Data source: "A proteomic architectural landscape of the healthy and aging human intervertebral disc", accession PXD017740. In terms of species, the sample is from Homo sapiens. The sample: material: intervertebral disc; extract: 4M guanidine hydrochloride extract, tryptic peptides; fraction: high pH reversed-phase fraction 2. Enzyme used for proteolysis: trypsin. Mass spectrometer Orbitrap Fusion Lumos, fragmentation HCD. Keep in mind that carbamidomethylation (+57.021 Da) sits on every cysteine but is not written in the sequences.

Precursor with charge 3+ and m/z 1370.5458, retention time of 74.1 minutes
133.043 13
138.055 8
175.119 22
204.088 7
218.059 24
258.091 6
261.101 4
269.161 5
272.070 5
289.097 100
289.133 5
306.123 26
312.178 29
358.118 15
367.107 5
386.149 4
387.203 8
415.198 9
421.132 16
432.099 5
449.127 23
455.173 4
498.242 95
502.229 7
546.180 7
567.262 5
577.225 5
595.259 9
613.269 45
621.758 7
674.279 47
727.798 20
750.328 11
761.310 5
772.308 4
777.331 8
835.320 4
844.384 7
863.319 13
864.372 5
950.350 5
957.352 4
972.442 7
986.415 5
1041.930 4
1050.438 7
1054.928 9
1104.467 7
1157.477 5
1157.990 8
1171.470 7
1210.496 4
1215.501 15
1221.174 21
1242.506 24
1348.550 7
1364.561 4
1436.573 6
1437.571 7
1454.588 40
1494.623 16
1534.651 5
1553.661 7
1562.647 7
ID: CGACPPGYSGN(deam)GIQCTDVDECKEVPDACFNHN(deam)GEHR (0.95)
PTMs: deamidation on N11 and deamidation on N32 | Calculated mass: 4108.6139 Da | Precursor error: +0.4 ppm | Matched intensity: 70% | Backbone bonds with an ion: 19 of 35
Interpreted peaks: a1 133.04; y1 175.12; b2 218.06; CP internal 258.09; a3 261.10; b3 289.10; CK internal 289.13; y2 312.18; GACP internal 386.15; PPGY internal 415.20; a4 421.13; b4 449.13; y4 498.24; PPGYS internal 502.23; b5 546.18; PGYSGN(deam) internal 577.23; y5-H2O 595.26; y5 613.27; y10 2+ 621.76; y12 2+ 727.80; y6 750.33; y13 2+ 777.33; a8 835.32; b8 863.32; y7 864.37; b9 950.35; y17-NH3 2+ 1041.93; y17 2+ 1050.44; y19 2+ 1157.48; y9 1171.47; y10 1242.51; y12-H2O 1436.57; y12-NH3 1437.57; y12 1454.59; y25 2+ 1494.62; y13 1553.66